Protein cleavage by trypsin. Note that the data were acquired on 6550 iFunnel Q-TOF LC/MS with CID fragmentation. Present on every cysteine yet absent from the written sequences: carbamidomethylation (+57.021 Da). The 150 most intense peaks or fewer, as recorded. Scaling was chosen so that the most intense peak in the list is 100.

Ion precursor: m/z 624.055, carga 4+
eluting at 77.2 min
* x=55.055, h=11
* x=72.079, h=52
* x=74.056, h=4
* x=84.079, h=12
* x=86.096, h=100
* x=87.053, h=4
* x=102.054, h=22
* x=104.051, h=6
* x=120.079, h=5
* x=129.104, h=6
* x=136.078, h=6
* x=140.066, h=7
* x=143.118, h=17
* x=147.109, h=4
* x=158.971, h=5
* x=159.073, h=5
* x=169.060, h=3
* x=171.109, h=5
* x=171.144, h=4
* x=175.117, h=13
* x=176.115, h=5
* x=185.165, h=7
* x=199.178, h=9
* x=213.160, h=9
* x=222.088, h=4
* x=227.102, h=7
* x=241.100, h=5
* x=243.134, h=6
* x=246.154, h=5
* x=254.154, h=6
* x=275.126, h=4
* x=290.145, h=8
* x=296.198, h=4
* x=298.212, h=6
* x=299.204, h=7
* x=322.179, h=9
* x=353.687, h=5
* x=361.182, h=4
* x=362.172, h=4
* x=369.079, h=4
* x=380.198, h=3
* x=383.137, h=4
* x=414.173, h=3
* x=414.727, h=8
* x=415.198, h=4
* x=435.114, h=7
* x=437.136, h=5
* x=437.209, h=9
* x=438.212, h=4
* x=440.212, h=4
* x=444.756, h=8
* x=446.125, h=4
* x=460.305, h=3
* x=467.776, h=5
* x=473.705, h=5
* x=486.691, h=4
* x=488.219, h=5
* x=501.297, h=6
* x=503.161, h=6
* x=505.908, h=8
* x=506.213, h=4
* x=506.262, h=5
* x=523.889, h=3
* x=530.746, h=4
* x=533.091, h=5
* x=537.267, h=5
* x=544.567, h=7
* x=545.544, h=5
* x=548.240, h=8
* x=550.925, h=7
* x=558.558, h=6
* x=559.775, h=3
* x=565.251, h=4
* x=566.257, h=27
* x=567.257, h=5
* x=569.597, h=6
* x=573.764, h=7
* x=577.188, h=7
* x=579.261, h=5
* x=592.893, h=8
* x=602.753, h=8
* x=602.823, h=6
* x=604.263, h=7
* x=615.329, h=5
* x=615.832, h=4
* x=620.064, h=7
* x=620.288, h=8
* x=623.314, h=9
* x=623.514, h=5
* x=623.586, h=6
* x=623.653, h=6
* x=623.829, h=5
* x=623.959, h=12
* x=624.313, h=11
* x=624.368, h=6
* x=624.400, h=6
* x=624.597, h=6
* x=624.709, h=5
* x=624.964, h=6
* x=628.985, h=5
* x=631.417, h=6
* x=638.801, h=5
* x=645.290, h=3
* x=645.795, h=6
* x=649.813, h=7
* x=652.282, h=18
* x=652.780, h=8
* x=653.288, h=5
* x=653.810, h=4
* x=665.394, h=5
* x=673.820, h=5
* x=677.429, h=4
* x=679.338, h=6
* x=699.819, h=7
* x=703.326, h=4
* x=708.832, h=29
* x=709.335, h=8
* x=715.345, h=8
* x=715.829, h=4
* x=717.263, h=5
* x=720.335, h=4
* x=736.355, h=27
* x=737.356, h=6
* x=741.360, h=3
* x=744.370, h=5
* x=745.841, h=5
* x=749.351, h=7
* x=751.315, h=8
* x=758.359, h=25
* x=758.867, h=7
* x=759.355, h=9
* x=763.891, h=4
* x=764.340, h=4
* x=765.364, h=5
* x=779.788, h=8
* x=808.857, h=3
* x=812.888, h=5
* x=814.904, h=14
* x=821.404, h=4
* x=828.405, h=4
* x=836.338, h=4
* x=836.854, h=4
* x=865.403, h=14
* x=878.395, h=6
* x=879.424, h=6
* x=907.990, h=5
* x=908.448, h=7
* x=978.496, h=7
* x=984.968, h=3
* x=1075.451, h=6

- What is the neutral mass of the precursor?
  Neutral mass: 2492.191 Da; formula: (m/z − 1.00728) × 4.

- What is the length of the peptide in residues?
  Number of residues: 21.

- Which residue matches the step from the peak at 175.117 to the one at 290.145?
  The difference is 115.028, which corresponds to aspartate (D), residue mass 115.027.

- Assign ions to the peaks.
  y1 at 175.117 | y2 at 290.145 | y3 at 437.209 | y4 at 566.257 | y5 at 679.338 | y6 at 736.355 | y7 at 865.403 | y8 at 978.496 | b8(2+) at 473.705 | b9 at 1075.451 | b10(2+) at 602.753 | b11(2+) at 652.282 | b12(2+) at 708.832 | b13(2+) at 758.359 | b13(3+) at 505.908 | b14(2+) at 814.904 | b15(2+) at 879.424 | y4-H2O at 548.240 | b12-H2O(2+) at 699.819 | b13-H2O(2+) at 749.351 | int. VL-CO at 185.165 | int. VL at 213.160 | int. IE at 243.134 | int. DEEE at 503.161 | immonium V at 72.079 | immonium K-NH3 at 84.079 | immonium L/I at 86.096 | immonium E at 102.054 | immonium F at 120.079 | y3 M+1 at 438.212 | y4 M+1 at 567.257 | b11(2+) M+1 at 652.780 | b11(2+) M+2 at 653.288 | b12(2+) M+1 at 709.335 | y6 M+1 at 737.356 | b13(2+) M+1 at 758.867

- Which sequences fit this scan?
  {"SKNEKDDEEEVLVIEGIEFDR": "99%"}

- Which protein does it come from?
  Polyphenol oxidase (L484_012127, W9S222, Morus notabilis), residues 485 to 505.